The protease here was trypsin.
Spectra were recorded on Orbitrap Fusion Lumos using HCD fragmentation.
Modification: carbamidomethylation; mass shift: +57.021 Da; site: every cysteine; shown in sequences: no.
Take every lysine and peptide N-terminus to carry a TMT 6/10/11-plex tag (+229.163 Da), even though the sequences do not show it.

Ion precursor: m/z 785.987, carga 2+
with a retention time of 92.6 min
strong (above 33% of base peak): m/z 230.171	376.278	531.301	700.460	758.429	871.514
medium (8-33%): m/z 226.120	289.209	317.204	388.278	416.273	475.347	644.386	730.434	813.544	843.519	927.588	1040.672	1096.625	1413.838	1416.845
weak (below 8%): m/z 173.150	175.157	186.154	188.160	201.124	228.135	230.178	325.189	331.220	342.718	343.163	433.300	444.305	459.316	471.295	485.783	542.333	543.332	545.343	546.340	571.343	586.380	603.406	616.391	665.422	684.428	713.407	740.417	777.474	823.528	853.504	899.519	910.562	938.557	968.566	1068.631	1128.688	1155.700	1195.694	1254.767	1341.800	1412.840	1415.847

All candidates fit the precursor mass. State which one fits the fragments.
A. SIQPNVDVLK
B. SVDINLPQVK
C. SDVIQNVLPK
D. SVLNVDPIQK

Option B.

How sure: secure
What each peak is:
b3	531.301
y4	700.460
b5	758.429
cleaved tag	230.171
b6	871.514
y1	376.278
b4	644.386
b1	317.204
y2	475.347
a6	843.519
internal PQ	226.120
a5	730.434
y5	813.544
b2	416.273
y7	1040.672
y6	927.588
a2	388.278
b8	1096.625
a1	289.209
y3	603.406
y8	1155.700
internal NLP	325.189
a4	616.391
precursor-NH3++	777.474
b9	1195.694
internal DIN	343.163
internal IN	228.135
y3-NH3	586.380
b5-H2O	740.417
b6-H2O	853.504
y9	1254.767
y6-NH3	910.562
b7	968.566
a8	1068.631